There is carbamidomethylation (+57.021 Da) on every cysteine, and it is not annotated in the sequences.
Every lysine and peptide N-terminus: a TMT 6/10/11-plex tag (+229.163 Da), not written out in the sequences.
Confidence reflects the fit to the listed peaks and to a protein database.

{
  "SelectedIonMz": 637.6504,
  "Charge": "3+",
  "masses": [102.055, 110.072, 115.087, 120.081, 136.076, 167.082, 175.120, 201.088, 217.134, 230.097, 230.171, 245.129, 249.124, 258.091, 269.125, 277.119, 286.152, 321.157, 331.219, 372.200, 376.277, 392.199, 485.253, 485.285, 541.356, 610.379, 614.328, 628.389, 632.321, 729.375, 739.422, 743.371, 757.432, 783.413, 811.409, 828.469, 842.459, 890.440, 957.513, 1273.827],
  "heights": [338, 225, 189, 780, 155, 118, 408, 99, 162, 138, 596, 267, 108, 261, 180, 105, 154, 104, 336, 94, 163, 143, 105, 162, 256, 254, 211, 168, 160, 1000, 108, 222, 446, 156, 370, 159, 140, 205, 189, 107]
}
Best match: TPLSEAEFEEIM[+15.9949]NR [0.99]
Modifications: oxidation on M12 | Formula: C79[13C]4H132N19[15N]O29S | Precursor mass error: -0.0 ppm | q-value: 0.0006
Identified fragments: y1 175.120, b1 331.219, b3 541.356, b4 628.389, b5 757.432, b6 828.469, b7 957.513, y3-CH4SO 372.200, y4-CH4SO 485.285, y5-CH4SO 614.328, y6-CH4SO 743.371, y7-CH4SO 890.440, b4-H2O 610.379, b5-H2O 739.422, Imm-E 102.055, Imm-F 120.081, intact tag 230.171

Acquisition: The sample under study is from Homo sapiens. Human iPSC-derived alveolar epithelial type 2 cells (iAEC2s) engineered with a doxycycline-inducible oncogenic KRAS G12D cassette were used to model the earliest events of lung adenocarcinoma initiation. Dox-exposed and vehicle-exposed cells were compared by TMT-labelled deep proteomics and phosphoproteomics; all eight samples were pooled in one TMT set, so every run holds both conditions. The sample: strain: iPSC line with NKX2-1 GFP and SFTPC tdTomato reporters; material: iPSC-derived alveolar epithelial type 2 cells; genotype: doxycycline-inducible KRAS G12D in AAVS1; extract: whole proteome; tmt mix: doxycycline vs vehicle. Enzyme: trypsin. These spectra were measured on Q Exactive HF-X. Note that fragments of known charge are reported as if singly charged.